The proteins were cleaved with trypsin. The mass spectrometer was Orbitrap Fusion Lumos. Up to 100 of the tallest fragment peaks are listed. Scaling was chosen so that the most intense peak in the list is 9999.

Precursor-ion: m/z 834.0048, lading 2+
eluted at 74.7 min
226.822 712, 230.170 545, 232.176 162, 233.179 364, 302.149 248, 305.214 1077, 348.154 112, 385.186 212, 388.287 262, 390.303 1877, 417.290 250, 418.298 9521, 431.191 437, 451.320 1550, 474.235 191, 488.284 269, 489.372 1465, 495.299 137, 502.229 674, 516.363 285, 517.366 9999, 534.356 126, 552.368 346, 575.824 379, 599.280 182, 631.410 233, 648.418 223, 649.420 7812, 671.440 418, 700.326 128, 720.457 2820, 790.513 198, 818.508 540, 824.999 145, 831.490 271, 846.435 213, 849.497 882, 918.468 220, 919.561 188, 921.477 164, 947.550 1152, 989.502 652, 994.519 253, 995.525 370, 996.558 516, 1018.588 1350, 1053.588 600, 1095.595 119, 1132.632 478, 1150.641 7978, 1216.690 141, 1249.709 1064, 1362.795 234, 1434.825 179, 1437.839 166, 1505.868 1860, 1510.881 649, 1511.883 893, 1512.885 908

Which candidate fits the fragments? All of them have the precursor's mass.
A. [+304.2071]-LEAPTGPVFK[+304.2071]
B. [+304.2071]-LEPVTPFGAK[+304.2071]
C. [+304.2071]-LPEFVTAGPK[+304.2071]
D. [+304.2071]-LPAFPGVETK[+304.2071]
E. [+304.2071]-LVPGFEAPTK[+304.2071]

Best fit: E
b and y ions that find a matching peak: 4 for A, 4 for B, 4 for C, 5 for D and 17 for E.

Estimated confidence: very high, 99%
Ion assignments: 302.149 int(PGF), 305.214 tag ion, 348.154 int(FEA), 390.303 a(1), 418.298 b(1), 431.191 int(PGFE), 451.320 y(1), 489.372 a(2), 502.229 int(PGFEA), 517.366 b(2), 534.356 y(2)-H2O, 552.368 y(2), 575.824 y(8)²⁺, 599.280 int(PGFEAP), 631.410 y(3)-H2O, 649.420 y(3), 671.440 b(4), 720.457 y(4), 790.513 a(5), 818.508 b(5), 824.999 prec-H2O²⁺, 831.490 y(5)-H2O, 849.497 y(5), 919.561 a(6), 947.550 b(6), 996.558 y(6), 1018.588 b(7), 1053.588 y(7), 1132.632 y(8)-H2O, 1150.641 y(8), 1216.690 b(9), 1249.709 y(9)